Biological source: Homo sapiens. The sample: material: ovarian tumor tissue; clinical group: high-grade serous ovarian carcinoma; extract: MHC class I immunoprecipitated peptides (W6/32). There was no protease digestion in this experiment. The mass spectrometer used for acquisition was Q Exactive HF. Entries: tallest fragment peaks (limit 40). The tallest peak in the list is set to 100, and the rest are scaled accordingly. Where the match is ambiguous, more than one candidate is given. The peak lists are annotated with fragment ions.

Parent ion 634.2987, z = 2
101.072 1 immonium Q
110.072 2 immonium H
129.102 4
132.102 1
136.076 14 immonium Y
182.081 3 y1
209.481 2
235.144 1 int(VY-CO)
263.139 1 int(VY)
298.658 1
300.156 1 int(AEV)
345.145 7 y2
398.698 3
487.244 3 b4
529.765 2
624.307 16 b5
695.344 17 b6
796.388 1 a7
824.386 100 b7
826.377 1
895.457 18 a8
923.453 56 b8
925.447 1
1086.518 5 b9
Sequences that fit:
1. RAMQHAEVYY [99%]
PTMs: none | Chemical formula: C56H82N16O16S | Theoretical neutral mass: 1266.5815 Da | Bond coverage: 6 of 9 | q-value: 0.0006 | Source protein: Protein PBDC1 (PBDC1, Q9BVG4) | Organism: Homo sapiens | Precursor neutral mass: 1266.583 Da